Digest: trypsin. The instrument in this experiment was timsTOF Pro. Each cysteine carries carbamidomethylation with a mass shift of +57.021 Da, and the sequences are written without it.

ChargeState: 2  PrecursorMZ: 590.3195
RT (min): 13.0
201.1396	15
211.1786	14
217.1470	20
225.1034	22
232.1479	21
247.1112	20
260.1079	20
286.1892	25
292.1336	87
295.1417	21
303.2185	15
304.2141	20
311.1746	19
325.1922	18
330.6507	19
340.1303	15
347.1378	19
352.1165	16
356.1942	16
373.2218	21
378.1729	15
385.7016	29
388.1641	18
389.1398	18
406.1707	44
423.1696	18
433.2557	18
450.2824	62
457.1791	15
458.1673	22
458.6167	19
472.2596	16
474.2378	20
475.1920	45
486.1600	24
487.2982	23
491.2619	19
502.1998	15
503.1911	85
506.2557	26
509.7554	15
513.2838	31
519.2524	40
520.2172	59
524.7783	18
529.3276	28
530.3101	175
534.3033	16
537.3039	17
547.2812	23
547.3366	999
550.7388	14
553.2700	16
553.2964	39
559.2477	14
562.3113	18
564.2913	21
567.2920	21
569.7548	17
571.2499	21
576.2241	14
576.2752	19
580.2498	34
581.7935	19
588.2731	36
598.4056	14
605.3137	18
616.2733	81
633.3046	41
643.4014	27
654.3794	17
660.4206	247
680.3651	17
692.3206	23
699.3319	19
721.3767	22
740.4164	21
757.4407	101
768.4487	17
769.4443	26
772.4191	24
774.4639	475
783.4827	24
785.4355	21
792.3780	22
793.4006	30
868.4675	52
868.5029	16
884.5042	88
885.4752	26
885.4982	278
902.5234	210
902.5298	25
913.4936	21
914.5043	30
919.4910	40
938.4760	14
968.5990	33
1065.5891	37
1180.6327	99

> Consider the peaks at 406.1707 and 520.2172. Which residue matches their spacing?
Observed 114.0465, residue mass 114.0429, matched to asparagine (N).

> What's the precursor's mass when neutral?
By the relation M = (m/z − 1.00728) × 2, M is 1178.624 Da.

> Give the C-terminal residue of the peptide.
The residue is arginine (R).

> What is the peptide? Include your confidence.
* GGYQNIPFKR | confident, 99%

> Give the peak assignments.
547.34 -> y4, 774.46 -> y6, 885.50 -> y7-NH3, 660.42 -> y5, 902.52 -> y7, 530.31 -> y4-NH3, 757.44 -> y6-NH3, 503.19 -> b5-NH3, 616.27 -> b6-NH3, 450.28 -> y3, 520.22 -> b5, 406.17 -> b4, 633.30 -> b6, 553.30 -> y9-NH3++, 1065.59 -> y8, 529.33 -> y4-H2O, 643.40 -> y5-NH3, 286.19 -> y2-NH3, 373.22 -> int. PFK, 433.26 -> y3-NH3, 524.78 -> y8-NH3++, 388.16 -> b4-H2O, 356.19 -> int. QNI, 472.26 -> int. NIPF, 502.20 -> b5-H2O, 303.22 -> y2

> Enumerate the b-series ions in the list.
b4, b5 and b6.

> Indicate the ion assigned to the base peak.
The signal at m/z 547.3366 corresponds to y4, namely the last 4 residues (PFKR), charge 1+.